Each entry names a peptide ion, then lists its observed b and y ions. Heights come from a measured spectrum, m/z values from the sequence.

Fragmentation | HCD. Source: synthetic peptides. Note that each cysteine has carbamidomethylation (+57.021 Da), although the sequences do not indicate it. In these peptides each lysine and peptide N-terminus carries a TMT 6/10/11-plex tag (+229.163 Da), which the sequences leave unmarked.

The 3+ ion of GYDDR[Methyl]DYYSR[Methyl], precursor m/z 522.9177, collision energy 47
```text
189.135  999 y1
276.167  290 y2
287.192  370 b1
425.716  50 b5++
439.230  390 y3
444.222  340 y6++
450.255  300 b2
483.230  300 b6++
501.736  320 y7++
559.249  20 y8++
564.762  30 b7++
565.282  629 b3
602.293  559 y4
680.309  260 b4
717.320  410 y5
```

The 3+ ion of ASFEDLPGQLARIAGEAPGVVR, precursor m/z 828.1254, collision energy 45
```text
175.119  470 y1
274.187  50 y2
301.207  200 b1
373.256  10 y3
388.239  170 b2
430.277  30 y4
527.330  160 y5
535.308  110 b3
598.367  250 y6
654.891  10 y13++
664.350  130 b4
727.410  20 y7
747.431  20 y15++
757.912  20 b12++
779.377  999 b5
784.431  110 y8
795.957  60 y16++
852.499  180 y17++
855.468  200 y9
892.461  270 b6
910.013  10 y18++
943.004  80 b16++
968.552  160 y10
978.523  30 b17++
989.514  10 b7
1046.536  50 b8
1055.560  20 b19++
1091.584  30 y21++
1174.594  40 b9
1287.678  10 b10
1358.715  10 b11
```

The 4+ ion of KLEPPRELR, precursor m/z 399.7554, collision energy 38
```text
175.119  290 y1
287.177  20 y4++
288.203  390 y2
294.218  290 b1++
335.703  90 y5++
350.760  480 b2++
384.230  999 y6++
393.925  70 b6+++
415.281  959 b3++
417.246  130 y3
436.940  80 b7+++
448.751  20 y7++
463.807  110 b4++
474.634  60 b8+++
505.293  50 y8++
512.334  30 b5++
587.428  10 b1
670.399  20 y5
767.452  40 y6
829.555  20 b3
896.495  10 y7
```

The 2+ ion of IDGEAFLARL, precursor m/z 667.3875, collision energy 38
```text
132.102  50 y1
288.203  80 y2
343.254  420 b1
359.240  110 y3
458.281  909 b2
472.324  60 y4
515.303  80 b3
601.840  420 b9++
619.393  80 y5
644.345  529 b4
690.430  350 y6
715.382  979 b5
819.472  40 y7
862.451  999 b6
876.494  909 y8
975.535  300 b7
991.521  480 y9
1046.572  180 b8
```

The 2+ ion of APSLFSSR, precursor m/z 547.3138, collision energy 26
```text
175.119  420 y1
262.151  40 y2
301.207  999 b1
349.183  30 y3
397.214  70 y7++
398.260  10 b2
485.292  100 b3
496.251  50 y4
```

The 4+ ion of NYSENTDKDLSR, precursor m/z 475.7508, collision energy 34
```text
175.119  180 y1
262.151  60 y2
375.235  180 y3
424.264  240 y5++
481.777  250 y6++
490.262  90 y4
507.276  589 b2
532.301  310 y7++
589.322  999 y8++
594.308  70 b3
653.844  320 y9++
697.360  589 y10++
723.351  30 b4
```

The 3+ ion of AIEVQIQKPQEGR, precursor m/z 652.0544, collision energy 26
```text
175.119  100 y1
232.140  609 y2
301.207  120 b1
361.183  40 y3
414.291  110 b2
472.280  60 y6++
536.309  100 y7++
543.334  320 b3
586.294  350 y5
592.851  120 y8++
642.402  160 b4
656.880  40 y9++
684.934  999 b8++
706.415  290 y10++
770.461  200 b5
770.936  120 y11++
797.490  90 b10++
827.478  200 y12++
862.011  699 b11++
883.545  80 b6
890.522  230 b12++
943.552  50 y6
1011.604  60 b7
1071.611  60 y7
```

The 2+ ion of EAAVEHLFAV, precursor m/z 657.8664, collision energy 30
```text
189.123  10 y2
336.192  10 y3
433.732  999 b6++
490.274  529 b7++
501.287  20 b3
563.808  260 b8++
586.335  10 y5
599.327  190 b9++
729.398  240 b5
866.457  50 b6
979.541  10 b7
```

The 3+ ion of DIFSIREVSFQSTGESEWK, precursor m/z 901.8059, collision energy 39
```text
345.197  999 b1
346.202  100 y3++
376.276  829 y1
458.281  330 b2
481.287  50 b6++
545.808  60 b7++
562.355  519 y2
605.350  270 b3
638.859  50 b9++
691.398  140 y3
692.382  420 b4
712.393  70 b10++
776.422  140 b11++
778.430  210 y4
805.466  150 b5
819.938  60 b12++
898.973  40 b14++
907.472  60 y5
949.976  40 y14++
963.494  80 b15++
964.494  170 y6
1007.010  50 b16++
1065.541  60 y7
1071.531  40 b17++
1090.609  50 b7
1152.573  90 y8
1180.110  70 y18++
```